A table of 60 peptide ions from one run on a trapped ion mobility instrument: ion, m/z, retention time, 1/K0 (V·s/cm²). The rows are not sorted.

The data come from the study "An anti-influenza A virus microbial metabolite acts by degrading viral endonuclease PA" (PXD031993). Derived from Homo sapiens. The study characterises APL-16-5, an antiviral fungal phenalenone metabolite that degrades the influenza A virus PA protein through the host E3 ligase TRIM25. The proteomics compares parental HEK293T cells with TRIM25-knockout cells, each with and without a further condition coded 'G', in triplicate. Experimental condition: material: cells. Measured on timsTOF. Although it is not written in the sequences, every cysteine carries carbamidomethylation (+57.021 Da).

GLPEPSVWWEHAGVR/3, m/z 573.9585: 59.0 min, 1/K0 0.822
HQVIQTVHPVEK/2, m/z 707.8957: 10.2 min, 1/K0 1.024
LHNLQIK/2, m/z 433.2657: 17.3 min, 1/K0 0.814
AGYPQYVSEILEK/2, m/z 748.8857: 61.2 min, 1/K0 1.023
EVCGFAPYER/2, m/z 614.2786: 31.8 min, 1/K0 0.910
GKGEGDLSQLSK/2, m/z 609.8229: 12.1 min, 1/K0 0.937
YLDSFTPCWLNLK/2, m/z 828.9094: 79.0 min, 1/K0 1.075
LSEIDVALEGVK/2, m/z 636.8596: 54.0 min, 1/K0 0.964
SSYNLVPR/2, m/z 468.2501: 25.8 min, 1/K0 0.807
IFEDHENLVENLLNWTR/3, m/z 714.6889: 83.3 min, 1/K0 0.880
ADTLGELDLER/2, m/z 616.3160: 44.9 min, 1/K0 0.937
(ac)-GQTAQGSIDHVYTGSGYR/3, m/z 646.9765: 48.6 min, 1/K0 0.899
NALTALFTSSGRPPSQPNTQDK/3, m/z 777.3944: 52.3 min, 1/K0 0.978
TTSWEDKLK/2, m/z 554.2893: 20.8 min, 1/K0 0.910
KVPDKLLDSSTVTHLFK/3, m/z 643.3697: 48.3 min, 1/K0 0.952
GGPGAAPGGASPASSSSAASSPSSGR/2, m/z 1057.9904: 10.9 min, 1/K0 1.149
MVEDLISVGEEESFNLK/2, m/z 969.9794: 72.1 min, 1/K0 1.143
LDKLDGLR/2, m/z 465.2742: 18.6 min, 1/K0 0.840
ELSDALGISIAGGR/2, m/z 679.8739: 56.1 min, 1/K0 0.980
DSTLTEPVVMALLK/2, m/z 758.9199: 82.6 min, 1/K0 1.034
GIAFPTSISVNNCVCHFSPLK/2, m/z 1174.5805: 66.6 min, 1/K0 1.330
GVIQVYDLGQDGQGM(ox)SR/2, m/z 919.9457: 44.6 min, 1/K0 1.127
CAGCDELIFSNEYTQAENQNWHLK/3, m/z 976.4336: 59.7 min, 1/K0 1.042
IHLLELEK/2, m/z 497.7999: 37.3 min, 1/K0 0.873
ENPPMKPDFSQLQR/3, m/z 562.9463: 35.2 min, 1/K0 0.810
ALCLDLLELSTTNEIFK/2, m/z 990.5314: 86.4 min, 1/K0 1.204
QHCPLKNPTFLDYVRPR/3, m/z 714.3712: 39.6 min, 1/K0 0.990
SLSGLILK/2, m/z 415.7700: 45.9 min, 1/K0 0.784
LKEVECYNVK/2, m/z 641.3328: 14.5 min, 1/K0 0.950
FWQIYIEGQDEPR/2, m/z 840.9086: 62.6 min, 1/K0 1.107
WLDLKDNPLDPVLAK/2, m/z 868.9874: 71.0 min, 1/K0 1.147
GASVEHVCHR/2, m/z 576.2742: 6.6 min, 1/K0 0.899
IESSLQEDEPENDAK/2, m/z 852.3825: 17.8 min, 1/K0 1.064
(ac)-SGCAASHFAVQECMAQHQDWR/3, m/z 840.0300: 38.1 min, 1/K0 1.058
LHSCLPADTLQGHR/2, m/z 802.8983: 18.7 min, 1/K0 1.064
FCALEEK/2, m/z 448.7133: 18.3 min, 1/K0 0.818
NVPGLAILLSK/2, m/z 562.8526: 71.7 min, 1/K0 0.893
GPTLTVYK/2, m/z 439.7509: 24.5 min, 1/K0 0.794
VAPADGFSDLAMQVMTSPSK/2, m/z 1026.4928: 75.4 min, 1/K0 1.233
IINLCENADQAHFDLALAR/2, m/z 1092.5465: 60.6 min, 1/K0 1.231
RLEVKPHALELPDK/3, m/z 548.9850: 25.8 min, 1/K0 0.842
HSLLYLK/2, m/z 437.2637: 30.1 min, 1/K0 0.800
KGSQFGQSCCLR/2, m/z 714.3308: 11.4 min, 1/K0 0.970
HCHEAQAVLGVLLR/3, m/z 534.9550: 48.2 min, 1/K0 0.852
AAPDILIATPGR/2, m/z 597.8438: 46.2 min, 1/K0 0.915
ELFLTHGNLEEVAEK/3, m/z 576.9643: 46.3 min, 1/K0 0.835
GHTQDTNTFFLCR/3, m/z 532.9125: 35.9 min, 1/K0 0.805
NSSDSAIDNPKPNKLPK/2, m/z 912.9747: 11.5 min, 1/K0 1.112
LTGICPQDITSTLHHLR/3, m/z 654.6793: 54.9 min, 1/K0 0.932
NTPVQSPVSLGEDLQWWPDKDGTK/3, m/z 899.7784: 70.4 min, 1/K0 1.027
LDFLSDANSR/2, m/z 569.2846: 40.4 min, 1/K0 0.902
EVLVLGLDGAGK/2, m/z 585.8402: 53.3 min, 1/K0 0.933
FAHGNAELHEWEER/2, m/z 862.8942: 21.7 min, 1/K0 1.147
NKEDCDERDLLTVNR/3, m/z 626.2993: 21.5 min, 1/K0 0.866
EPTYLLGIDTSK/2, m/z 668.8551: 51.0 min, 1/K0 1.002
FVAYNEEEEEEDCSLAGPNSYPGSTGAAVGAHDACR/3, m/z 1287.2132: 42.8 min, 1/K0 1.140
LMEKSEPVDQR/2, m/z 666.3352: 12.1 min, 1/K0 0.989
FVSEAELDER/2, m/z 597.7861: 26.7 min, 1/K0 0.901
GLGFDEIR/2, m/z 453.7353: 40.1 min, 1/K0 0.830
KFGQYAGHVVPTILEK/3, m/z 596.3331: 40.0 min, 1/K0 0.962